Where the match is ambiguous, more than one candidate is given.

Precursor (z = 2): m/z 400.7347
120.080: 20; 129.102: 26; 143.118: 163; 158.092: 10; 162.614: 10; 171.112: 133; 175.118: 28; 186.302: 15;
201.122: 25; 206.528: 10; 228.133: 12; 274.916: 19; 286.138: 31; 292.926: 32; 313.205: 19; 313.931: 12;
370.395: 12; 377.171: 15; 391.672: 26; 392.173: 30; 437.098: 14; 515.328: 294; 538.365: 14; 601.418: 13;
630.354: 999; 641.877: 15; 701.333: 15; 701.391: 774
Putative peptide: VADINLR [medium] / VADILNR [very low]
Fragment ions, assuming the first: 630.354 is y5 | 701.391 is y6 | 515.328 is y4 | 143.118 is a2 | 171.112 is b2 | 286.138 is b3 | 175.118 is y1 | 228.133 is internal-IN | 158.092 is y1-NH3

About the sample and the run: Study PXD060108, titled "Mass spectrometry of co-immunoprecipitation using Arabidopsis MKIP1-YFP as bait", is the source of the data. Material from Arabidopsis thaliana was analysed. Co-immunoprecipitation with anti-YFP beads coupled to shotgun proteomics was used to identify proteins bound to the plastid protein MKIP1 in Arabidopsis lines expressing MKIP1-YFP, with untransformed wild-type (Col-0) plants as controls. Three independent experiments with multiple replicate plants were analysed separately. The sample: strain: Col-0; extract: anti-YFP co-immunoprecipitate. Peptides were generated by digestion with trypsin. The data come from Q Exactive. Processing: isotope clusters collapsed and converted to charge 1; other peaks left as measured.